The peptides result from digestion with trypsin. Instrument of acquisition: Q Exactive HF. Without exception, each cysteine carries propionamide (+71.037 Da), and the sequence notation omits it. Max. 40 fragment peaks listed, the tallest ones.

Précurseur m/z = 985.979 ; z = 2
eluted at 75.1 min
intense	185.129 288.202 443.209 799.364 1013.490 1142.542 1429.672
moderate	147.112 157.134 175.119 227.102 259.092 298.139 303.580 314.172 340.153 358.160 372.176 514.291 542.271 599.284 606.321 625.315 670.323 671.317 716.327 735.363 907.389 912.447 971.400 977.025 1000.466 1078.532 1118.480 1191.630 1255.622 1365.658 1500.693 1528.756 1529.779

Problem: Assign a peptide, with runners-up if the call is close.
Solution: ALEEVCIETIEAGFM[Oxidation]TK - confident, 99%

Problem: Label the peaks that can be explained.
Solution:
1429.672,b13
1142.542,y10
443.209,b4
185.129,b2
1013.490,y9
799.364,y7
1255.622,y11
259.092,int EE
542.271,y4
1078.532,y10-CH4SO
372.176,int LEE
599.284,y5
670.323,y6
157.134,a2
912.447,y8
358.160,int EEV
147.112,y1
1191.630,y11-CH4SO
735.363,y7-CH4SO
314.172,b3
340.153,int EEV-H2O
716.327,b6
1528.756,y13
606.321,y6-CH4SO